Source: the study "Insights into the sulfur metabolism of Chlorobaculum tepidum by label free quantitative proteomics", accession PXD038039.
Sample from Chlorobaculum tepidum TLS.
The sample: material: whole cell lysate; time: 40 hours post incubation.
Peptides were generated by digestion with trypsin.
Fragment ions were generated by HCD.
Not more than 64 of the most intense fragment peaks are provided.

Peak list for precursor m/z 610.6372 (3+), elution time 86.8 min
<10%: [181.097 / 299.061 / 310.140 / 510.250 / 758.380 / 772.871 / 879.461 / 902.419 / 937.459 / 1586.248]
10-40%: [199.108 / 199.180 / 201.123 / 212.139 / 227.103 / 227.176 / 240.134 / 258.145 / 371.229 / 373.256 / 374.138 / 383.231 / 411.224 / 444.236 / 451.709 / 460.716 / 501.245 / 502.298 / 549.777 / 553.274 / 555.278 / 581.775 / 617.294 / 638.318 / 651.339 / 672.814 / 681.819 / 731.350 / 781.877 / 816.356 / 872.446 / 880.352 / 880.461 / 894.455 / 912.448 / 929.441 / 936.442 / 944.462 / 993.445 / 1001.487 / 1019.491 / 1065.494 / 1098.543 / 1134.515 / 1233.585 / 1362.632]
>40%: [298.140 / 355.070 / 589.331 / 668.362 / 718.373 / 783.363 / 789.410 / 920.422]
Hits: {"KEPAELPEM[+15.9949]AESEVVR": "99%"}
Error: +1.1 ppm
Share of listed intensity explained: 51%
Bonds covered: 10 of 15
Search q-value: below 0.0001
From protein: Probable glycine dehydrogenase (decarboxylating) subunit 2 (gcvPB, Q8KAN3)
Location: 40-55
Species: Chlorobaculum tepidum
Observed mass: 1828.890 Da
Order taken from the database: K1-E2, P3-E5, V14-R16
Fragment ions: 373.256 y_3; 502.298 y_4; 589.331 y_5; 718.373 y_6; 789.410 y_7; 936.442 y_8; 1065.494 y_9; 581.775 y_10^2; 638.318 y_11^2; 258.145 b_2; 555.278 b_5; 668.362 b_6; 894.455 b_8; 872.446 y_8-64; 1001.487 y_9-64; 1098.543 y_10-64; 549.777 y_10-64^2; 240.134 b_2-18; 651.339 b_6-17; 298.140 internal EPA; 374.138 internal PEM[+15.9949]; 411.224 internal PAEL
Further peaks fit a co-eluting peptide: GNPTVEVDVHTESSFGR/3 at m/z 610.96, with 553.274 y_5; 783.363 y_7; 920.422 y_8; 1019.491 y_9; 1134.515 y_10; 1233.585 y_11; 1362.632 y_12